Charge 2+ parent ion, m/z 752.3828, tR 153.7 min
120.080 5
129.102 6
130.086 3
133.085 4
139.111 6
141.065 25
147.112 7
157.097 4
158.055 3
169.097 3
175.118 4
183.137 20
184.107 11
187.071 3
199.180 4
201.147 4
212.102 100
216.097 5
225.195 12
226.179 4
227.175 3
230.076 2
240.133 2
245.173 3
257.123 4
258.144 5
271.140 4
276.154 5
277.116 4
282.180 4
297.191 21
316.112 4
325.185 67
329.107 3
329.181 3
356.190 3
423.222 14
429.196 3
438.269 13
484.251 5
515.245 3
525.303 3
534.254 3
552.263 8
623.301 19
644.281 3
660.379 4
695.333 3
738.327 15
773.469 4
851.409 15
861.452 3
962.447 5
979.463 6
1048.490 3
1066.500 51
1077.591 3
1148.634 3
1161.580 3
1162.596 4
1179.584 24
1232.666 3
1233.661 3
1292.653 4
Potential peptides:
1) (carb)-PALLSQIDAEFEK [very strong, 99%]
Modifications: carbamylation on the N-terminus | Chemical formula: C67H106N16O23 | Theoretical neutral mass: 1502.7617 Da | Precursor mass error: -7.1 ppm | Taxon: Homo sapiens | Precursor neutral mass: 1502.751 Da
Fragment annotation: 147.112 is y1, 276.154 is y2, 423.222 is y3, 552.263 is y4, 623.301 is y5, 738.327 is y6, 851.409 is y7, 979.463 is y8, 1066.500 is y9, 1179.584 is y10, 141.065 is b1, 212.102 is b2, 325.185 is b3, 438.269 is b4, 525.303 is b5, 129.102 is y1-H2O, 130.086 is y1-NH3, 258.144 is y2-H2O, 534.254 is y4-H2O, 962.447 is y8-NH3, 1048.490 is y9-H2O, 1161.580 is y10-H2O, 184.107 is a2, 297.191 is a3, 187.071 is internal-DA, 199.180 is internal-LL-CO, 216.097 is internal-SQ, 227.175 is internal-LL, 277.116 is internal-EF, 316.112 is internal-DAE, 329.181 is internal-LSQ, 429.196 is internal-IDAE, 120.080 is imm F

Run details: The origin of the sample is Homo sapiens. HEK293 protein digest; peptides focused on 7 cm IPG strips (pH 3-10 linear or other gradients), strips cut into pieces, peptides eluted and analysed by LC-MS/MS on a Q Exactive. The sample: run type: fraction series; strain: HEK293; material: cells; dose: 1 mg peptide; fraction: 01. Digest: trypsin. MS/MS fragmentation: HCD.